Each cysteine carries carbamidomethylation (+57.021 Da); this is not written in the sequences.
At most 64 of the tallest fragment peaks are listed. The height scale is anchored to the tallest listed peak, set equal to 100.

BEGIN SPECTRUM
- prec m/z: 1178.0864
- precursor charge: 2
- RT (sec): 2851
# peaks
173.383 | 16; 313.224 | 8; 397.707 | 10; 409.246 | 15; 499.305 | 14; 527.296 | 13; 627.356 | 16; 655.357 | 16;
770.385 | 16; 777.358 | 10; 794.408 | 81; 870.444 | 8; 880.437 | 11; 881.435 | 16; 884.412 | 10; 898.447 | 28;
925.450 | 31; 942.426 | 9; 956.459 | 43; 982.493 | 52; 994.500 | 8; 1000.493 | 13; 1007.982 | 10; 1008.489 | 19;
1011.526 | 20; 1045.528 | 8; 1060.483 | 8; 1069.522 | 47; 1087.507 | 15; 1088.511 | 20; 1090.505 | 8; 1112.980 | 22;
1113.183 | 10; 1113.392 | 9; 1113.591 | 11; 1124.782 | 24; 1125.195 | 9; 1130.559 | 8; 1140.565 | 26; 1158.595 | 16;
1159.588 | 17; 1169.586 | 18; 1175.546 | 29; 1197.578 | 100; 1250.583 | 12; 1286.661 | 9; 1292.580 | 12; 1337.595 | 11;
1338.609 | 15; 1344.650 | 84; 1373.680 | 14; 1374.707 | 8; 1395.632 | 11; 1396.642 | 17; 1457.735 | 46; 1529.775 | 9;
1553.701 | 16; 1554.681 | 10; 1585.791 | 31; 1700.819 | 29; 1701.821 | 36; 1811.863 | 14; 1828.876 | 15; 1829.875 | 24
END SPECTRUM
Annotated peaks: 409.25 [y3], 627.36 [y5], 982.49 [y8], 1069.52 [y9], 1140.57 [y10], 1197.58 [y11], 1344.65 [y12], 1457.74 [y13], 1585.79 [y15], 1700.82 [y16], 1828.88 [y17], 1007.98 [y18(2+)], 527.30 [b5], 655.36 [b6], 770.39 [b7], 898.45 [b9], 1011.53 [b10], 1158.60 [b11], 1286.66 [b13], 1373.68 [b14], 1811.86 [y17-17], 880.44 [b9-18], 994.50 [b10-17], 499.31 [a5], 870.44 [a9], 1008.49 [y18(2+) 13C], 1701.82 [y16 13C], 1829.88 [y17 13C]
Best candidate: LGGLWQDGALFGASPEEAFYVK - high
Modified residues: none | Molecular formula: C111H159N25O32 | Calculated mass: 2354.1583 Da | Error: -0.0 ppm | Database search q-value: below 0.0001 | Taxon: Ferrimicrobium acidiphilum | Precursor neutral mass: 2354.158 Da | Peptide ends: one end was not made by the enzyme | Order taken from the database: L1-L4, G8-A9, P15-E17, A18-F19, Y20-K22

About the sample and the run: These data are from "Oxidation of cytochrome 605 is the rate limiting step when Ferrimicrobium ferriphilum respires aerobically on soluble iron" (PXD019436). The sample was taken from Ferrimicrobium acidiphilum DSM 19497. Experimental condition: strain: DSM 19497; material: cells. Digestion protease: trypsin. Spectra were recorded on Orbitrap Fusion using HCD fragmentation.